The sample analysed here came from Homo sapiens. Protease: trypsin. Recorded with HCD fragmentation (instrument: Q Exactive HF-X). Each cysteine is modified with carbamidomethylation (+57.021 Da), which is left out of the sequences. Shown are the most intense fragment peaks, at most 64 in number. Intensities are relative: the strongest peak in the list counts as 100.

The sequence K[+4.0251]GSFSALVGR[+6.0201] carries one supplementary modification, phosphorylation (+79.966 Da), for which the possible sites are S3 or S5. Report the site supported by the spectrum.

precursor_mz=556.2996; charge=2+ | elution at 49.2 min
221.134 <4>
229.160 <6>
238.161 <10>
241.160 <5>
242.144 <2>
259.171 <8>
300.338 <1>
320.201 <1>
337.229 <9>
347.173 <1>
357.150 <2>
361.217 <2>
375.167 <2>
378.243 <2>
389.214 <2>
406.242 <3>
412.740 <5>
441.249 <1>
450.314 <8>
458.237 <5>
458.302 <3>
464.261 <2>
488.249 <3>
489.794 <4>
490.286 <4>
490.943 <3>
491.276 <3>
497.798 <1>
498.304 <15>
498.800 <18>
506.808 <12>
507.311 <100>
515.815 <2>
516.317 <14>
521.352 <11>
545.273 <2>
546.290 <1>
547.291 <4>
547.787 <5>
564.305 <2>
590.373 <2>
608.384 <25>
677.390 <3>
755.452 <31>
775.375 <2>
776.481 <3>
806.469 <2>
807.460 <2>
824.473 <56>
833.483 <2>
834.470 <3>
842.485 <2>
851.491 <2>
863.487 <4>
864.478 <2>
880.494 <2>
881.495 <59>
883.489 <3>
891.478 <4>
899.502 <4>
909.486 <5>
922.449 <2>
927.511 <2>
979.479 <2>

The peptide is K[+4.0251]GS[+79.9663]FSALVGR[+6.0201], with the modification on S3. What is seen for b3 at 357.150, y6 at 608.384 and y7 at 755.452 fits S3 and does not fit S5.

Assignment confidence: 99%
What each peak is:
221.134 y2-17
238.161 y2
259.171 b3-98
320.201 y3-17
337.229 y3
357.150 b3
406.242 b4-98
412.740 y8-98^2+
441.249 y9-98^2+
450.314 y4
507.311 p-98^2+
521.352 y5
547.291 p-18^2+
547.787 p-17^2+
564.305 b6-98
590.373 y6-18
608.384 y6
677.390 b7-98
755.452 y7
775.375 b7
824.473 y8-98
833.483 b9-98
881.495 y9-98
922.449 y8
979.479 y9